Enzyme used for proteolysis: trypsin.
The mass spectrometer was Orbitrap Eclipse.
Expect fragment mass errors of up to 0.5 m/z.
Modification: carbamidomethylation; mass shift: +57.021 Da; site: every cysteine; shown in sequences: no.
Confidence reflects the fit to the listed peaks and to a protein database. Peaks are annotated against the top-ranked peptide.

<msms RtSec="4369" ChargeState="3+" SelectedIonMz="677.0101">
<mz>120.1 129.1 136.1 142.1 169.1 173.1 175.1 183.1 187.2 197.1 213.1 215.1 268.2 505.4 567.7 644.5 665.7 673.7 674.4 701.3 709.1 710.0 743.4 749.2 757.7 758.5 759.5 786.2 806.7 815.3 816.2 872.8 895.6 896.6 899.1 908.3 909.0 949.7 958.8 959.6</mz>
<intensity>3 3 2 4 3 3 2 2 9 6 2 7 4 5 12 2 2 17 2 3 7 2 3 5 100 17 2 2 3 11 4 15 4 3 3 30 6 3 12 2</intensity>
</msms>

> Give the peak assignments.
175.1 is y1 +R, 743.4 is y6, 567.7 is y9++ +FSR, 673.7 is y11++ +PD, 709.1 is y12++ +A, 757.7 is y13++ +P, 815.3 is y14++ +D, 872.8 is y15++ +D, 908.3 is y16++ +A, 958.8 is y17++ +T, 215.1 is b2 +LT, 197.1 is b2-H2O, 268.2 is b3-H2O, 187.2 is a2, 120.1 is immonium F

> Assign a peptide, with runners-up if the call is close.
{"LTADDPAPDFSRPFNLPR": "confident, 99%"}

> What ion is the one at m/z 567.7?
It is y9++ at m/z 567.7: the last 9 residues (FSRPFNLPR), charge 2+.